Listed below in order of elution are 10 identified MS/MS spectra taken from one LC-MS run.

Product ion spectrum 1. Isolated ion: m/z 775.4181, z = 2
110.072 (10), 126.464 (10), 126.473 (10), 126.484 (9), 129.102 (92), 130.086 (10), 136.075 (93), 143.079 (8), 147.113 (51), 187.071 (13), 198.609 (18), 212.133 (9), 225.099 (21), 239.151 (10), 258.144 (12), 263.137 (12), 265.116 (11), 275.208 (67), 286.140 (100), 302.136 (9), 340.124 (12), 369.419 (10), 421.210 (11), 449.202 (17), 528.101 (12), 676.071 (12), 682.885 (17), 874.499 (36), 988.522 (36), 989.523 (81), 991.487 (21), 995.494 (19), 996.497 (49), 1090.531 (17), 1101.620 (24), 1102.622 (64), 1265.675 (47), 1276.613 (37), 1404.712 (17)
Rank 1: ADVYLNGKEVADKK (probable)
Ion assignments: 129.102 is y(1)-H2O | 130.086 is y(1)-NH3 | 136.075 is imm(Y) | 147.113 is y(1) | 187.071 is b(2) | 258.144 is a(3) | 275.208 is y(2) | 286.140 is b(3) | 421.210 is a(4) | 449.202 is b(4) | 874.499 is y(8) | 1101.620 is y(10)

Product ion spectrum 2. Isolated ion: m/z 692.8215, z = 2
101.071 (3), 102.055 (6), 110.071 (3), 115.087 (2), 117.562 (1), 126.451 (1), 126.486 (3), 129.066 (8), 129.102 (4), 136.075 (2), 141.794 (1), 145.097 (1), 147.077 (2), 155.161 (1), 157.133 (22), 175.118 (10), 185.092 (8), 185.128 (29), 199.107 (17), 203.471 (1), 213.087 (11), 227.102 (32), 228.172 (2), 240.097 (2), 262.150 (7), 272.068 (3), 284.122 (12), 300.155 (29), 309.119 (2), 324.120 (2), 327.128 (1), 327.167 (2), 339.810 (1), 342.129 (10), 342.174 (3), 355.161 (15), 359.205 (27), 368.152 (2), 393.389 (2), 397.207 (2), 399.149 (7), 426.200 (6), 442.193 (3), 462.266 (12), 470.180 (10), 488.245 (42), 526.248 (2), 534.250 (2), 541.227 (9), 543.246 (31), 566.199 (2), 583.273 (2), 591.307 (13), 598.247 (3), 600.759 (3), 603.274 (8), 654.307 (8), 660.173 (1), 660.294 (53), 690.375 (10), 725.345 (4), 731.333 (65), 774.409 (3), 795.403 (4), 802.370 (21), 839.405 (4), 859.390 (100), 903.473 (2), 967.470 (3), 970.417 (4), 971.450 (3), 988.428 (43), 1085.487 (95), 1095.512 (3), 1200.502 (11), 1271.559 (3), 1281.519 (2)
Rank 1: LADPEGAAGDEPSR (confident)
Ion assignments: 101.071 is internal-GA-CO | 102.055 is imm(E) | 129.066 is internal-GA | 157.133 is a(2) | 175.118 is y(1) | 185.092 is internal-PS | 185.128 is b(2) | 199.107 is internal-PE-CO | 213.087 is internal-DP | 227.102 is internal-PE | 262.150 is y(2) | 284.122 is internal-ADP | 300.155 is b(3) | 324.120 is internal-DPE-H2O | 342.129 is internal-DPE | 342.174 is y(3)-NH3 | 355.161 is internal-PEGA | 359.205 is y(3) | 397.207 is b(4) | 399.149 is internal-DPEG | 426.200 is internal-PEGAA | 488.245 is y(4) | 526.248 is b(5) | 543.246 is y(11)(2+) | 583.273 is b(6) | 600.759 is y(12)(2+) | 603.274 is y(5) | 654.307 is b(7) | 660.294 is y(6) | 725.345 is b(8) | 731.333 is y(7) | 802.370 is y(8) | 859.390 is y(9) | 970.417 is y(10)-H2O | 988.428 is y(10) | 1085.487 is y(11) | 1200.502 is y(12) | 1271.559 is y(13)

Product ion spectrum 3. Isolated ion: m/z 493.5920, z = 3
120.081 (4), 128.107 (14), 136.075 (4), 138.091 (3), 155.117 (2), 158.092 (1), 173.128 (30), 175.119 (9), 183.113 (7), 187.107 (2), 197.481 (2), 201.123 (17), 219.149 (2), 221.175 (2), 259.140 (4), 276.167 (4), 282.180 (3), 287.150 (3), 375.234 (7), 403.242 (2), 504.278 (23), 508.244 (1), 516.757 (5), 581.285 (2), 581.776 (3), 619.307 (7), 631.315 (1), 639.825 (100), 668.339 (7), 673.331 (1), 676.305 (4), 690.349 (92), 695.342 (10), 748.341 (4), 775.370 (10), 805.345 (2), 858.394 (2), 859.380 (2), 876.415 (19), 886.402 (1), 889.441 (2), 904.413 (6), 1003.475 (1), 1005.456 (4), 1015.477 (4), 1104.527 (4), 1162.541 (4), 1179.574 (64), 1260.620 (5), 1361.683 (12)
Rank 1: VTVFRQEDEVTR (confident)
Ion assignments: 120.081 is imm(F) | 158.092 is y(1)-NH3 | 173.128 is a(2) | 175.119 is y(1) | 183.113 is b(2)-H2O | 201.123 is b(2) | 259.140 is y(2)-NH3 | 276.167 is y(2) | 282.180 is b(3)-H2O | 375.234 is y(3) | 403.242 is internal-VFR | 504.278 is y(4) | 508.244 is y(8)-NH3(2+) | 516.757 is y(8)(2+) | 581.285 is y(9)-H2O(2+) | 581.776 is y(9)-NH3(2+) | 619.307 is y(5) | 631.315 is y(10)-NH3(2+) | 639.825 is y(10)(2+) | 690.349 is y(11)(2+) | 748.341 is y(6) | 858.394 is y(7)-H2O | 859.380 is y(7)-NH3 | 1015.477 is y(8)-NH3 | 1104.527 is b(9) | 1162.541 is y(9)-NH3 | 1179.574 is y(9) | 1361.683 is y(11)-H2O

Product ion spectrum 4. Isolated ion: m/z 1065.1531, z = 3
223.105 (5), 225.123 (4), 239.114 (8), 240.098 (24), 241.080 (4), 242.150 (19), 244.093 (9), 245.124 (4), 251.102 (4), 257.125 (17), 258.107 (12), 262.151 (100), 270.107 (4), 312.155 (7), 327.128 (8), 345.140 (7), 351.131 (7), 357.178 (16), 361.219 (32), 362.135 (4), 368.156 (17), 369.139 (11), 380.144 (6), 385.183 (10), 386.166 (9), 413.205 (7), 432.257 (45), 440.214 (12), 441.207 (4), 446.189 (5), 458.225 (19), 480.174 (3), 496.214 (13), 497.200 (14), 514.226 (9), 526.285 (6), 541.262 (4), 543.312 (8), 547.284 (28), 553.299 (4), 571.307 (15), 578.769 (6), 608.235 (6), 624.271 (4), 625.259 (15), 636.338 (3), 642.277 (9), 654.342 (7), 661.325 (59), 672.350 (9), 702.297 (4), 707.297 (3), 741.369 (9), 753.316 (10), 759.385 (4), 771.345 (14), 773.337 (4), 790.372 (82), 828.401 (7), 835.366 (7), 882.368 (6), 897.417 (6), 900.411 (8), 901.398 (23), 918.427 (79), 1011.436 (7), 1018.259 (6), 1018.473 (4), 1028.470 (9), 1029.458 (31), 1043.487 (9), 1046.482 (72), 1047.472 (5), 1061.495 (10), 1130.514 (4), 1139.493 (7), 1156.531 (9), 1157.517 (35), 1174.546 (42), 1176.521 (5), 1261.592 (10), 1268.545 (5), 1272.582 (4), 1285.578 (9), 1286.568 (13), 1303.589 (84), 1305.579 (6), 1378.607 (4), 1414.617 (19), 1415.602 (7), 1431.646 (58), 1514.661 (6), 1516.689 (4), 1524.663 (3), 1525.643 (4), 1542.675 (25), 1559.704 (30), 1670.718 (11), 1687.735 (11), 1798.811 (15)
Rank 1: LQDTLTSSSQSTEQQQQEQQQENDAVSR (confident)
Ion assignments: 225.123 is b(2)-NH3 | 240.098 is internal-EQ-H2O | 242.150 is b(2) | 244.093 is internal-QD | 245.124 is y(2)-NH3 | 257.125 is internal-QQ | 258.107 is internal-EQ | 262.151 is y(2) | 327.128 is internal-QDT-H2O | 345.140 is internal-QDT | 357.178 is b(3) | 361.219 is y(3) | 368.156 is internal-EQQ-H2O | 385.183 is internal-QQQ | 386.166 is internal-EQQ | 432.257 is y(4) | 440.214 is b(4)-H2O | 446.189 is internal-QSTE | 458.225 is b(4) | 514.226 is internal-EQQQ | 543.312 is a(5) | 547.284 is y(5) | 553.299 is b(5)-H2O | 571.307 is b(5) | 578.769 is y(10)-H2O(2+) | 654.342 is b(6)-H2O | 661.325 is y(6) | 672.350 is b(6) | 741.369 is b(7)-H2O | 759.385 is b(7) | 771.345 is y(13)-H2O(2+) | 773.337 is y(7)-NH3 | 790.372 is y(7) | 828.401 is b(8)-H2O | 900.411 is y(8)-H2O | 901.398 is y(8)-NH3 | 918.427 is y(8) | 1028.470 is y(9)-H2O | 1029.458 is y(9)-NH3 | 1046.482 is y(9) | 1156.531 is y(10)-H2O | 1157.517 is y(10)-NH3 | 1174.546 is y(10) | 1285.578 is y(11)-H2O | 1286.568 is y(11)-NH3 | 1303.589 is y(11) | 1414.617 is y(12)-NH3 | 1431.646 is y(12) | 1542.675 is y(13)-NH3 | 1559.704 is y(13) | 1670.718 is y(14)-NH3 | 1798.811 is y(15)-NH3

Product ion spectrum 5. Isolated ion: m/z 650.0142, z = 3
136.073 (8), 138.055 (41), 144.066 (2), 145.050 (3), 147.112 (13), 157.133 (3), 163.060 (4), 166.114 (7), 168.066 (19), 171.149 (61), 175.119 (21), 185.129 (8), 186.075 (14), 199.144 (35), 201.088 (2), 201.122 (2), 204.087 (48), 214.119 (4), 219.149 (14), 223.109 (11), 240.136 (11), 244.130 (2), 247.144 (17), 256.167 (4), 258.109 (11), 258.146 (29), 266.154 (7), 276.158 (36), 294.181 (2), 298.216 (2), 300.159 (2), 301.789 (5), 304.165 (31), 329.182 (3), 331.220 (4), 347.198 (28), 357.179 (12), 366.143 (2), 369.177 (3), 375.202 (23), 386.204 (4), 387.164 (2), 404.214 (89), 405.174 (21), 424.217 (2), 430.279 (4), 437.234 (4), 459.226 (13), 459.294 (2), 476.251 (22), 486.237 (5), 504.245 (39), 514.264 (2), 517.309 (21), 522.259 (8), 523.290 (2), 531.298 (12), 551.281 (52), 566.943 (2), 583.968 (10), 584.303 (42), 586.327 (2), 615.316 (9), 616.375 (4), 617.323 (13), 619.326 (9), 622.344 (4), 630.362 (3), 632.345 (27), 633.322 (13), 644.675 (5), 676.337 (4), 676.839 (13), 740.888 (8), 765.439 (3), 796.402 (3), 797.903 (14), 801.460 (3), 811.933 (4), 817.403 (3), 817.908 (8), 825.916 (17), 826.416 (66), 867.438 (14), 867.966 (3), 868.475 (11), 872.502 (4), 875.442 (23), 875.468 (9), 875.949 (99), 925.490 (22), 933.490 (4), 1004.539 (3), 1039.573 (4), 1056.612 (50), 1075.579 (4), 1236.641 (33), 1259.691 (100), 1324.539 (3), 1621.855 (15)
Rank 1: VVVGNKDLFQTTDAERR (probable)
Ion assignments: 166.114 is y(2)(2+) | 171.149 is a(2) | 175.119 is y(1) | 199.144 is b(2) | 266.154 is y(4)(2+) | 298.216 is b(3) | 331.220 is y(2) | 531.298 is y(4) | 583.968 is y(15)(3+) | 676.337 is y(11)(2+) | 817.403 is y(14)-NH3(2+) | 825.916 is y(14)(2+) | 875.442 is y(15)(2+) | 1236.641 is y(10)

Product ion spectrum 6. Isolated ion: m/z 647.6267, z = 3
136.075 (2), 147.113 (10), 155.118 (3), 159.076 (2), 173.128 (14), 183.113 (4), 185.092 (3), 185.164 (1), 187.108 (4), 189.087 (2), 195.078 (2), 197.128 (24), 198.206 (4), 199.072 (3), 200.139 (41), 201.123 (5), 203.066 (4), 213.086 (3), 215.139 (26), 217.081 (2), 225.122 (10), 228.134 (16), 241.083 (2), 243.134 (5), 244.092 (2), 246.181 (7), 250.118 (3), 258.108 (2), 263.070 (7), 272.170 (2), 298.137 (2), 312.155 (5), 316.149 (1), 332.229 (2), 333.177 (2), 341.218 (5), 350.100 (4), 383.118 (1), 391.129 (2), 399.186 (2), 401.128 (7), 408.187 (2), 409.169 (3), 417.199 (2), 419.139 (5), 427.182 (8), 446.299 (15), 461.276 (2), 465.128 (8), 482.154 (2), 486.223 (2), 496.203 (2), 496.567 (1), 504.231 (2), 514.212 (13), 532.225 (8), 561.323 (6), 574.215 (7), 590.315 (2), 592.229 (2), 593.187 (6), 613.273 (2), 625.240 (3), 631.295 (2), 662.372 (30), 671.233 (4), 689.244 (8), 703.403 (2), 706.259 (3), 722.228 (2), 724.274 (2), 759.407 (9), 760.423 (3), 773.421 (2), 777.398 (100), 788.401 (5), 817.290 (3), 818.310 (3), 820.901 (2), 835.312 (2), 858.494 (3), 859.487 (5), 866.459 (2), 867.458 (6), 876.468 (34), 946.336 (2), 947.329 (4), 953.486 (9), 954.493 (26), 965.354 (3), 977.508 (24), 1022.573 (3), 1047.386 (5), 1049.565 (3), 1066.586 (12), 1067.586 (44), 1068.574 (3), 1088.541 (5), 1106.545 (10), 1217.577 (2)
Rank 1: ELSDM(+15.99)DQETVDTDSLVK (confident)
Ion assignments: 147.113 is y(1) | 173.128 is internal-LS-CO | 183.113 is internal-LS-H2O | 189.087 is internal-DT-CO | 199.072 is internal-DT-H2O | 201.123 is internal-LS | 203.066 is internal-SD | 215.139 is a(2) | 217.081 is internal-DT | 225.122 is b(2)-H2O | 243.134 is b(2) | 244.092 is internal-DQ | 246.181 is y(2) | 258.108 is internal-QE | 263.070 is internal-DM(+15.99) | 312.155 is b(3)-H2O | 316.149 is internal-LSD | 350.100 is internal-SDM(+15.99) | 391.129 is internal-M(+15.99)DQ | 417.199 is internal-TVDT | 419.139 is internal-DTDS | 427.182 is b(4)-H2O | 446.299 is y(4) | 465.128 is internal-SDM(+15.99)D | 561.323 is y(5) | 574.215 is b(5)-H2O | 592.229 is b(5) | 662.372 is y(6) | 689.244 is b(6)-H2O | 777.398 is y(7) | 835.312 is b(7) | 876.468 is y(8) | 947.329 is b(8)-NH3 | 977.508 is y(9) | 1047.386 is b(9)-H2O | 1088.541 is y(10)-H2O
Another precursor seems to contribute: NILSYIEEGKK, 2+, precursor 647.36. Ions: 228.134 is b(2) | 332.229 is y(3) | 341.218 is b(3) | 590.315 is y(5) | 703.403 is y(6) | 866.459 is y(7)

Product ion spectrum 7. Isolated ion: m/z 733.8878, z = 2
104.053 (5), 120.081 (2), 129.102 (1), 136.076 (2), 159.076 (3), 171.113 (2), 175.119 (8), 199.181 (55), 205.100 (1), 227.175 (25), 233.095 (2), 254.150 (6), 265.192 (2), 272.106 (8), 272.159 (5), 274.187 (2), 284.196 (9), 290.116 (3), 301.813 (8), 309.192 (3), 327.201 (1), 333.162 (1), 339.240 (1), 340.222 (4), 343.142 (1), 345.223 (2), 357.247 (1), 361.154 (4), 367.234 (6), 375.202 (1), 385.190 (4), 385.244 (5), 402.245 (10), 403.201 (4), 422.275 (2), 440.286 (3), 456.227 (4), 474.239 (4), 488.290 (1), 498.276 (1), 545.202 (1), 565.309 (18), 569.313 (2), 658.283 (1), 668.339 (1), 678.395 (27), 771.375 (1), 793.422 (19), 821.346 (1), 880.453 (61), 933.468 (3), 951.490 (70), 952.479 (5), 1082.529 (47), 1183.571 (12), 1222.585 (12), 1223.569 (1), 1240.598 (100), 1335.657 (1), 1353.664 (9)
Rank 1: ILGTMASDIYGAVR (confident)
Ion assignments: 104.053 is imm(M) | 136.076 is imm(Y) | 159.076 is internal-GT | 171.113 is internal-LG | 175.119 is y(1) | 199.181 is a(2) | 205.100 is internal-TM-CO | 227.175 is b(2) | 233.095 is internal-TM | 254.150 is internal-LGT-H2O | 272.106 is internal-GTM-H2O | 272.159 is internal-LGT | 274.187 is y(2) | 284.196 is b(3) | 290.116 is internal-GTM | 345.223 is y(3) | 357.247 is a(4) | 361.154 is internal-GTMA | 367.234 is b(4)-H2O | 385.244 is b(4) | 402.245 is y(4) | 403.201 is internal-LGTM | 498.276 is b(5)-H2O | 565.309 is y(5) | 569.313 is b(6)-H2O | 668.339 is y(13)-H2O(2+) | 678.395 is y(6) | 771.375 is b(8)-H2O | 793.422 is y(7) | 880.453 is y(8) | 951.490 is y(9) | 1082.529 is y(10) | 1183.571 is y(11) | 1222.585 is y(12)-H2O | 1223.569 is y(12)-NH3 | 1240.598 is y(12)

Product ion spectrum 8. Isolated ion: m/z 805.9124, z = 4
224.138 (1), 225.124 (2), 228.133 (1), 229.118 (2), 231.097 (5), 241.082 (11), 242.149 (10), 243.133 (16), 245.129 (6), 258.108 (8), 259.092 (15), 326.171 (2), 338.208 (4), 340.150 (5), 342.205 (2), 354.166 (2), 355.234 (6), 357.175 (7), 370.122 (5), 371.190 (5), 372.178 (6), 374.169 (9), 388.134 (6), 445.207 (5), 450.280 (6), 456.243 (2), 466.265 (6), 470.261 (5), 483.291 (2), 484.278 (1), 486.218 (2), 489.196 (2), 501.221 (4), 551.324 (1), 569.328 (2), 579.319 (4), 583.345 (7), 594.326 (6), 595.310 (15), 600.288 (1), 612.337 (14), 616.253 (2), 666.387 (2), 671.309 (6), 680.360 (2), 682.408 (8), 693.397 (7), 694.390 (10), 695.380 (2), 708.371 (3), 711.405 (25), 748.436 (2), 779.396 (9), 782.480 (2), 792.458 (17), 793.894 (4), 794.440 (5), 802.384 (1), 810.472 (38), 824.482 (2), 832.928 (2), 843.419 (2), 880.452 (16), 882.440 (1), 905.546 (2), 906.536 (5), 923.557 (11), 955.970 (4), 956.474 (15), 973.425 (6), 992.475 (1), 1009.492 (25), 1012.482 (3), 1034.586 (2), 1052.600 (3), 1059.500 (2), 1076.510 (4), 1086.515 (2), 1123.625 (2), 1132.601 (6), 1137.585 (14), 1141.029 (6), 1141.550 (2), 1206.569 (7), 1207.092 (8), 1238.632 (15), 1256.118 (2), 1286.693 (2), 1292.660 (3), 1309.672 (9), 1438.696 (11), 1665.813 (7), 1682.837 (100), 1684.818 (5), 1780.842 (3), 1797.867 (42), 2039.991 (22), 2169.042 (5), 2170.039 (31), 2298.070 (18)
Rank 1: QLLQEVVIEEELDPFEATKETAEEFKR (confident)
Ion assignments: 224.138 is b(2)-H2O | 225.124 is b(2)-NH3 | 229.118 is internal-EV | 231.097 is internal-ET | 241.082 is internal-EE-H2O | 242.149 is b(2) | 243.133 is internal-IE | 245.129 is internal-PF | 258.108 is internal-QE | 259.092 is internal-EE | 326.171 is internal-LDP | 338.208 is b(3)-NH3 | 354.166 is internal-IEE-H2O | 355.234 is b(3) | 357.175 is internal-QEV | 370.122 is internal-EEE-H2O | 371.190 is internal-LQE | 372.178 is internal-IEE | 374.169 is internal-PFE | 388.134 is internal-EEE | 445.207 is internal-PFEA | 450.280 is y(3) | 456.243 is internal-QEVV | 466.265 is b(4)-NH3 | 470.261 is internal-LQEV | 483.291 is b(4) | 484.278 is internal-LLQE | 489.196 is internal-DPFE | 501.221 is internal-IEEE | 579.319 is y(4) | 594.326 is b(5)-H2O | 595.310 is b(5)-NH3 | 612.337 is b(5) | 693.397 is b(6)-H2O | 708.371 is y(5) | 711.405 is b(6) | 779.396 is y(6) | 782.480 is a(7) | 792.458 is b(7)-H2O | 810.472 is b(7) | 832.928 is y(14)-H2O(2+) | 880.452 is y(7) | 905.546 is b(8)-H2O | 906.536 is b(8)-NH3 | 923.557 is b(8) | 955.970 is y(16)(2+) | 992.475 is y(8)-NH3 | 1009.492 is y(8) | 1034.586 is b(9)-H2O | 1052.600 is b(9) | 1076.510 is y(18)-NH3(2+) | 1137.585 is y(9) | 1141.029 is y(19)-NH3(2+) | 1238.632 is y(10) | 1292.660 is b(11)-H2O | 1309.672 is y(11) | 1438.696 is y(12) | 1665.813 is y(14)-NH3 | 1682.837 is y(14) | 1780.842 is y(15)-NH3 | 1797.867 is y(15) | 2039.991 is y(17) | 2169.042 is y(18) | 2298.070 is y(19)

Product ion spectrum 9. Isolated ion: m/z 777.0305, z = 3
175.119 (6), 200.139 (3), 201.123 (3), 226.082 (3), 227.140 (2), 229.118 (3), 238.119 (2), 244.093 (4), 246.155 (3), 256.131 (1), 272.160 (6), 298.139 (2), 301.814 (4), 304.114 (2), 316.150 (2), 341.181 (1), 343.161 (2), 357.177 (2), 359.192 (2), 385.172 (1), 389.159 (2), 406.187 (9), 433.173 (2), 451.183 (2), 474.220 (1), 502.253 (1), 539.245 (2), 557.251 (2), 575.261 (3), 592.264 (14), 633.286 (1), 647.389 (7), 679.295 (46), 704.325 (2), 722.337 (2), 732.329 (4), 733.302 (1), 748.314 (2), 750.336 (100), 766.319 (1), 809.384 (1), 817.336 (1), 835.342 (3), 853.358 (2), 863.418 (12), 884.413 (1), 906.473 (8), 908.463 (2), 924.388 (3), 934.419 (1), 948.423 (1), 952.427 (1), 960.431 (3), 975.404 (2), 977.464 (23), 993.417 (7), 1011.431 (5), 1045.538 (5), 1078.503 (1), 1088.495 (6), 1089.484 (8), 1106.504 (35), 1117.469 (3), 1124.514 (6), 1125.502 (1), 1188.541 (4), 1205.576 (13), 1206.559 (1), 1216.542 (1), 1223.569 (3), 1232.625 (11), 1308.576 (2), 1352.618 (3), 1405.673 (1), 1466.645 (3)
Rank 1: SALSDTFSDSLVENIASWC(+57.02)AR (confident)
Ion assignments: 175.119 is y(1) | 201.123 is internal-LS | 226.082 is internal-EN-H2O | 229.118 is internal-VE | 244.093 is internal-EN | 246.155 is y(2) | 272.160 is b(3) | 298.139 is internal-LSD-H2O | 304.114 is internal-SDT | 316.150 is internal-LSD | 341.181 is b(4)-H2O | 343.161 is internal-VEN | 357.177 is internal-ENI | 359.192 is b(4) | 389.159 is y(3)-NH3 | 406.187 is y(3) | 451.183 is internal-SDTF | 474.220 is b(5) | 557.251 is b(6)-H2O | 575.261 is b(6) | 592.264 is y(4) | 679.295 is y(5) | 704.325 is b(7)-H2O | 722.337 is b(7) | 732.329 is y(6)-H2O | 733.302 is y(6)-NH3 | 750.336 is y(6) | 863.418 is y(7) | 924.388 is b(9) | 960.431 is y(8)-NH3 | 977.464 is y(8) | 993.417 is b(10)-H2O | 1011.431 is b(10) | 1088.495 is y(9)-H2O | 1089.484 is y(9)-NH3 | 1106.504 is y(9) | 1124.514 is b(11) | 1188.541 is y(10)-NH3 | 1205.576 is y(10) | 1223.569 is b(12) | 1352.618 is b(13) | 1405.673 is y(12) | 1466.645 is b(14)

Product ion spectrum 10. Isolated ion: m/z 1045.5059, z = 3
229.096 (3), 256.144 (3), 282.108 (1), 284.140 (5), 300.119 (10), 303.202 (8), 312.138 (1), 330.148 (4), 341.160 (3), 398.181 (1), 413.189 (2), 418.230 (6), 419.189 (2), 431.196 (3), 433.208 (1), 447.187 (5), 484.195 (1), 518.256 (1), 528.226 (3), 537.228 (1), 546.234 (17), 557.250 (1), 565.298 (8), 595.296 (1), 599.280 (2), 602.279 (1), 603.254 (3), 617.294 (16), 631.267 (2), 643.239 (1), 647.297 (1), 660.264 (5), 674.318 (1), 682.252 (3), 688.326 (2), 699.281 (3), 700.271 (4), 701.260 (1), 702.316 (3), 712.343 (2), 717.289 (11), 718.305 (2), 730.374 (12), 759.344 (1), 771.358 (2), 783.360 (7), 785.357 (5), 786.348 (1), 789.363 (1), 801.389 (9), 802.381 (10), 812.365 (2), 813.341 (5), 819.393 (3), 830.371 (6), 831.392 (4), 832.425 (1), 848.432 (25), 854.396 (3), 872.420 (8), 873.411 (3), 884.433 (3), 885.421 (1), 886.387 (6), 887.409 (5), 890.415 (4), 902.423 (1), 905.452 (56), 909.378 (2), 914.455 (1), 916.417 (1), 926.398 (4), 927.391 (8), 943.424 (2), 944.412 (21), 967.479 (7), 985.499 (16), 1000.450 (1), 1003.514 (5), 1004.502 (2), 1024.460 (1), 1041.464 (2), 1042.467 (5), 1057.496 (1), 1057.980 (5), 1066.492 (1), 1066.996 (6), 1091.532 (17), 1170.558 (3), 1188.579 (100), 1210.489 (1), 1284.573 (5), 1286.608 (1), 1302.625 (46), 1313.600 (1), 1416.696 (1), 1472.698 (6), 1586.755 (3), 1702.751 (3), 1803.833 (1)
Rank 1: ATTPSDFVAIPMTTDNGINPWGPWFDGVK (probable)
Ion assignments: 256.144 is internal-PW-CO | 282.108 is internal-PSD-H2O | 284.140 is internal-PW | 300.119 is internal-PSD | 303.202 is y(3) | 312.138 is internal-PMT-H2O | 330.148 is internal-PMT | 341.160 is internal-PWG | 398.181 is internal-NPW | 418.230 is y(4) | 419.189 is internal-FDGV | 431.196 is internal-PMTT | 433.208 is internal-DFVA | 447.187 is internal-PSDF | 546.234 is internal-PWFD | 565.298 is y(5) | 603.254 is internal-PWFDG | 617.294 is internal-PSDFVA | 660.264 is internal-PMTTDN | 702.316 is b(7)-H2O | 771.358 is internal-PWGPWF | 801.389 is b(8)-H2O | 819.393 is b(8) | 831.392 is y(7)-NH3 | 848.432 is y(7) | 872.420 is b(9)-H2O | 890.415 is b(9) | 905.452 is y(8) | 985.499 is b(10)-H2O | 1003.514 is b(10) | 1057.496 is y(19)-H2O(2+) | 1057.980 is y(19)-NH3(2+) | 1066.492 is y(19)(2+) | 1091.532 is y(9) | 1170.558 is y(10)-H2O | 1188.579 is y(10) | 1302.625 is y(11) | 1472.698 is y(27)-H2O(2+) | 1586.755 is y(14) | 1702.751 is b(17)-NH3

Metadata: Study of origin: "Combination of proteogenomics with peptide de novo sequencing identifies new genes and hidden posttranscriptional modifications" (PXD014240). The sample was sourced from Sordaria macrospora. Sample conditions: strain: R19027 (wild type); genotype: wild type; genome: PRJNA391581; material: mycelium; time: 7 days; medium: BMM liquid medium; method: trypsin digestion, pH 8. The digestion used trypsin.